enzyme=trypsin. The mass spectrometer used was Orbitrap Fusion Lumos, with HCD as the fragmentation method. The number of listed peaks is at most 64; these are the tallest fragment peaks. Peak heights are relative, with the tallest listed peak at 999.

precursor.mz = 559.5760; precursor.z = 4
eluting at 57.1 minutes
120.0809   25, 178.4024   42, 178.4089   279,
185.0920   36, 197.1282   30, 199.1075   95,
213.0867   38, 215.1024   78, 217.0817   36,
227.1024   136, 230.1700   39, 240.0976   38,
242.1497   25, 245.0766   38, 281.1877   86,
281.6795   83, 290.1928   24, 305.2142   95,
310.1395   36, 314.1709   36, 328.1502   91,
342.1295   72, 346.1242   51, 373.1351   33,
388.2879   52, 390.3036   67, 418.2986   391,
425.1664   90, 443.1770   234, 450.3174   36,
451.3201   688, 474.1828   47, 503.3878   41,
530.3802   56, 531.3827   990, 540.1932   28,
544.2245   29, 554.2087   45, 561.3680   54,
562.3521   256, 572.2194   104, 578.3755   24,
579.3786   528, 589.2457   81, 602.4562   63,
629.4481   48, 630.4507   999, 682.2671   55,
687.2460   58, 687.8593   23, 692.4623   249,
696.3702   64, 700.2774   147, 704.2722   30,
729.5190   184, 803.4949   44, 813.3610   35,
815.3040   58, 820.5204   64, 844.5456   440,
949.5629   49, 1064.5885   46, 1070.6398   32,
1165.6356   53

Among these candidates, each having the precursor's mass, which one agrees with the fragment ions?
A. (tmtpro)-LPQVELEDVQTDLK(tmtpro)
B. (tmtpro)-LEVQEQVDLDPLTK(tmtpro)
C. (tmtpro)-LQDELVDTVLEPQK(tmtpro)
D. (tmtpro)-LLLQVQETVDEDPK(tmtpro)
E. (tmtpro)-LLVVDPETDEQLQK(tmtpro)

E.

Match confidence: 99%
Fragment matches: y1 = 451.32, y2 = 579.38, y2++ = 290.19, y3 = 692.46, y4 = 820.52, y5 = 949.56, y6 = 1064.59, y7 = 1165.64, y9++ = 696.37, b1 = 418.30, b2 = 531.38, b3 = 630.45, b4 = 729.52, b5 = 844.55, b7 = 1070.64, y2-H2O = 561.37, y2-NH3 = 562.35, y2-NH3++ = 281.68, y4-NH3 = 803.49, y9-NH3++ = 687.86, a1 = 390.30, a2 = 503.39, a3 = 602.46, internal-DP-CO = 185.09, internal-PE-CO = 199.11, internal-DP = 213.09, internal-VD = 215.10, internal-TD = 217.08, internal-PE = 227.10, internal-QL = 242.15, internal-DE = 245.08, internal-PET-H2O = 310.14, internal-VVD = 314.17, internal-PET = 328.15, internal-DPE = 342.13, internal-ETD = 346.12, internal-DEQ = 373.14, internal-DPET = 443.18, internal-TDEQ = 474.18, internal-PETDE = 572.22, internal-PETDEQ = 700.28, intact tag = 305.21